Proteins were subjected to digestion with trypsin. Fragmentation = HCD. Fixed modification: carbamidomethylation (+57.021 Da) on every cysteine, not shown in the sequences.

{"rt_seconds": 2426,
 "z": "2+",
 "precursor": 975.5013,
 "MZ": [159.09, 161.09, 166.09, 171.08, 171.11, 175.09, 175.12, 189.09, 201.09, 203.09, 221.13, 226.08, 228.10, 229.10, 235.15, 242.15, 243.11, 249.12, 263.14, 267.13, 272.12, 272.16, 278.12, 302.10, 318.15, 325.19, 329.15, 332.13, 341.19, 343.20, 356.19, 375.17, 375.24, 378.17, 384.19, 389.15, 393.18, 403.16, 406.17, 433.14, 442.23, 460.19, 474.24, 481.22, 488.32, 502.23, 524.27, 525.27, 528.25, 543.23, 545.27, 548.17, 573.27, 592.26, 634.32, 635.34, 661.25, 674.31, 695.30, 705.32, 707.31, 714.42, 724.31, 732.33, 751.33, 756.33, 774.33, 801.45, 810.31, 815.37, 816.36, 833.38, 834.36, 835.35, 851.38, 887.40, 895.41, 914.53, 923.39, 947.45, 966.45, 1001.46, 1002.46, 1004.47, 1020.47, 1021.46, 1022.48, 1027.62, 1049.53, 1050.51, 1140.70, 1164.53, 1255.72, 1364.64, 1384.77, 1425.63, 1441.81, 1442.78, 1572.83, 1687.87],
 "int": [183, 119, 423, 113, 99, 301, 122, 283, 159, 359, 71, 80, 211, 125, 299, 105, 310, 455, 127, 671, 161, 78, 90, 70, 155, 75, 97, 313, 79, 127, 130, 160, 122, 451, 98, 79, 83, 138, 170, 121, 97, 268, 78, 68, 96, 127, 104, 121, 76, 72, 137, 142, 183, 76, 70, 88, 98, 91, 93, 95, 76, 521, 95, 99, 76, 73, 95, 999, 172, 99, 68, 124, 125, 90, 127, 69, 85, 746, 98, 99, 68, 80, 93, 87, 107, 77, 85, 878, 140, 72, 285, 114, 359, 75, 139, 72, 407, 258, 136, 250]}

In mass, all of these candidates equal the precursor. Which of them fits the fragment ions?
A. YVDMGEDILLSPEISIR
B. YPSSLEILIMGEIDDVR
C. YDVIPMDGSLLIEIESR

YVDMGEDILLSPEISIR, listed as A.

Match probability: 0.99
What each peak is: 175.12 = y1; 235.15 = a2; 263.14 = b2; 302.10 = int GED; 375.24 = y3; 378.17 = b3; 403.16 = int VDMG; 433.14 = int DMGE; 488.32 = y4; 714.42 = y6; 801.45 = y7; 810.31 = b7; 914.53 = y8; 923.39 = b8; 1027.62 = y9; 1140.70 = y10; 1255.72 = y11; 1384.77 = y12; 1441.81 = y13; 1572.83 = y14; 1687.87 = y15